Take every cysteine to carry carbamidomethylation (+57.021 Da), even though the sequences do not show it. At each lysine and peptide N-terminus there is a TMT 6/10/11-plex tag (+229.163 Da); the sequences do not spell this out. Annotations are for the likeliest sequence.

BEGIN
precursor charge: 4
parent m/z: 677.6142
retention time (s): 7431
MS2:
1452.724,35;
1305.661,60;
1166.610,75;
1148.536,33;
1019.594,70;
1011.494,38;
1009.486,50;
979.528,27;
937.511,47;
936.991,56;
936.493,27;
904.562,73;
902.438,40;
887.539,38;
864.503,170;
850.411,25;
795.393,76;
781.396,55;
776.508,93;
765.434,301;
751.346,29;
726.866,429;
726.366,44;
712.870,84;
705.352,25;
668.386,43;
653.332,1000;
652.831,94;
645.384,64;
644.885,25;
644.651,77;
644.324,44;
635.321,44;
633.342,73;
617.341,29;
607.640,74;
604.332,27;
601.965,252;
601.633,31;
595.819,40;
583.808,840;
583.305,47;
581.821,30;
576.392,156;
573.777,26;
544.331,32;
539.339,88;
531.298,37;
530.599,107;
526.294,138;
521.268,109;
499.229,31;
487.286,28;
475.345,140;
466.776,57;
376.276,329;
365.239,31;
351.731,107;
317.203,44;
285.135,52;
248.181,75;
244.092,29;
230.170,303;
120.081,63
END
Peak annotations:
y1	376.276
y2	475.345
y3	576.392
y5	776.508
y6	904.562
y7	1019.594
b2++	351.731
b4++	466.776
b5++	531.298
b6++	595.819
b7	1305.661
b7++	653.332
b8	1452.724
b8++	726.866
b9++	795.393
b9+++	530.599
b11++	902.438
b11+++	601.965
b12+++	644.651
y6-NH3	887.539
b7-H2O++	644.324
internal DQ	244.092
internal FH	285.135
internal DFHV	499.229
immonium F	120.081
whole tag	230.170
Suggested sequence: KDTEEEDFHVDQVTTVK - secure, 99%
Modifications: only the fixed ones
Formula: C110[13C]12H194N25[15N]3O40
Calculated mass: 2706.4321 Da
Error: -1.6 ppm
Matched intensity: 55%
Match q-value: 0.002
Protein match: Alpha-1-antitrypsin (SERPINA1, P01009)
Protein positions: 225-241
Specificity: one end was not made by the enzyme
Stretches of unproven order: K1-D2, T3-E4, V13-T14

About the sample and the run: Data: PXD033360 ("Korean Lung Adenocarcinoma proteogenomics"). The sample was obtained from Homo sapiens. Sample conditions: material: lung tissue; clinical group: never-smoker lung adenocarcinoma without EGFR or ALK alteration; extract: tryptic peptides, high-pH reversed-phase fraction, global proteome; fraction: 23. Digestion enzyme: trypsin. MS2 spectra: HCD, acquired on Q Exactive.